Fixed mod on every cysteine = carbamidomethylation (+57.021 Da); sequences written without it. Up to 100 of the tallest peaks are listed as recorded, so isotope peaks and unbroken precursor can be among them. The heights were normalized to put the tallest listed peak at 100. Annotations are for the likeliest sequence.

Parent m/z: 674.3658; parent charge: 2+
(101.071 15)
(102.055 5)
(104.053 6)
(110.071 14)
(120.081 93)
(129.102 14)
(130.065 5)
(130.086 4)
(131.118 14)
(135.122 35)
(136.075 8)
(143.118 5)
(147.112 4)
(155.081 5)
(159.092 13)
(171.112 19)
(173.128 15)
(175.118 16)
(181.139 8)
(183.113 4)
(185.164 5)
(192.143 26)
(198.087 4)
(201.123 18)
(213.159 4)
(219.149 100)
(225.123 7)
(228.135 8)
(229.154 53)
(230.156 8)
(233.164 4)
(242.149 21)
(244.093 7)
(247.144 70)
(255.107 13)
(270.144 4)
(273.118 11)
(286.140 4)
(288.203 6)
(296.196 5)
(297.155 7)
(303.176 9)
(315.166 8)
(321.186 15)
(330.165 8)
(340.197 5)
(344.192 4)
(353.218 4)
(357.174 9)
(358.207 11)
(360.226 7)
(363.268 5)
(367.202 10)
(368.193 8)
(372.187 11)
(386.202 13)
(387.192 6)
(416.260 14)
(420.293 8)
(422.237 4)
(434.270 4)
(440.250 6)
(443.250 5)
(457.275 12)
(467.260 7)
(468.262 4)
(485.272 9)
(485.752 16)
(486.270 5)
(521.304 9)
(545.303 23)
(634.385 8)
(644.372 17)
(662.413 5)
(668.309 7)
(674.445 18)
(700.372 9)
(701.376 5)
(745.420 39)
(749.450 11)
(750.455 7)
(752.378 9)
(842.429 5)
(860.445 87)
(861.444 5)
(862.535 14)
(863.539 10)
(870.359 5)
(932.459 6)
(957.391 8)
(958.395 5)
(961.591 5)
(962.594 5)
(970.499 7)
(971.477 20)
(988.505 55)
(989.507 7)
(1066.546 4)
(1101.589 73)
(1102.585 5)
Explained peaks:
219.15 → a2
120.08 → immonium F
860.45 → y7
1101.59 → y9
247.14 → b2
988.51 → y8
745.42 → y6
545.30 → y4
242.15 → internal LQ
971.48 → y8-NH3
201.12 → internal TV
644.37 → y5
175.12 → y1
485.75 → y8-H2O^2
101.07 → immonium Q
173.13 → internal TV-CO
416.26 → y3
357.17 → internal LQD
330.17 → internal TVE
244.09 → internal QD
360.23 → b3
989.51 → y8 13C
970.50 → y8-H2O
288.20 → y2
861.44 → y7 13C
1102.59 → y9 13C
185.16 → internal VL-CO
102.06 → immonium E
842.43 → y7-H2O
183.11 → internal TV-H2O
213.16 → internal VL
Putative peptide: FVLQDTVEQLR
Estimated probability: 99%
Alternatives: none found
Elemental formula: C60H98N16O19
Calculated monoisotopic mass: 1346.7194 Da
Share of listed intensity explained: 55%
Protein match: Methionine--tRNA ligase, cytoplasmic (MARS1, P56192)
Location: 378-388
Organism: Homo sapiens
Measured neutral mass: 1346.717 Da
Residues whose order the peaks leave open: F1-V2

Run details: Taxon: Homo sapiens. Experimental condition: strain: HCA2-hTert; material: primary fibroblasts; genotype: ATG7 knockout; treatment: heavy SILAC labeling (13C6 Arg, 13C6 Lys); time: 2 days of labeling; medium: SILAC MEM with 15% dialyzed FBS; setting: confluent quiescent culture. The fragmentation method was HCD.